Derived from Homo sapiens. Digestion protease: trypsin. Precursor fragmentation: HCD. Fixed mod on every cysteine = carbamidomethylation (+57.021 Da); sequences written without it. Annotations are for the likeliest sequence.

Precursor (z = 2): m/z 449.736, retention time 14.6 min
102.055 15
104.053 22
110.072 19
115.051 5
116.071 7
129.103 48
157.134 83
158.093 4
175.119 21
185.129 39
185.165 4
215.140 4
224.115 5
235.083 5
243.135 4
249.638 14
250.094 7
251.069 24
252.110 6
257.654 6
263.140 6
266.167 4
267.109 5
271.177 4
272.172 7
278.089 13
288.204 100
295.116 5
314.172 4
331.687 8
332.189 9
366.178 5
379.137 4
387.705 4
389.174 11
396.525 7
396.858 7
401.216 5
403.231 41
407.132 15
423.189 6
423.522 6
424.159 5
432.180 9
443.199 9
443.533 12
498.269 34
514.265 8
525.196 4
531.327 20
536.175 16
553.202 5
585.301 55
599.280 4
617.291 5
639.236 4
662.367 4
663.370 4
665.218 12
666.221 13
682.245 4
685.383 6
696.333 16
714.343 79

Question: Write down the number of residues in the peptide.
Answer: 8 residues.

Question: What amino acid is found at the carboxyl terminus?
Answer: Proline (P)

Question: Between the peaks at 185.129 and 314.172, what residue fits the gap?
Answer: The spacing of 129.043 matches glutamate (E), whose residue mass is 129.043.

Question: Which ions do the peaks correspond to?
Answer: {"y(1) +P": 116.071, "y(2) +R": 272.172, "y(3) +E": 401.216, "y(4) +P": 498.269, "y(4) 2+": 249.638, "y(5) +S": 585.301, "y(6) +E": 714.343, "b(2) +AL": 185.129, "b(3) +E": 314.172, "y(6)-H2O": 696.333, "a(2)": 157.134, "E immonium": 102.055}

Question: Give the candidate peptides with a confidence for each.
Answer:
1. ALESPERP 99%

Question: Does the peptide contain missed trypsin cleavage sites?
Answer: No.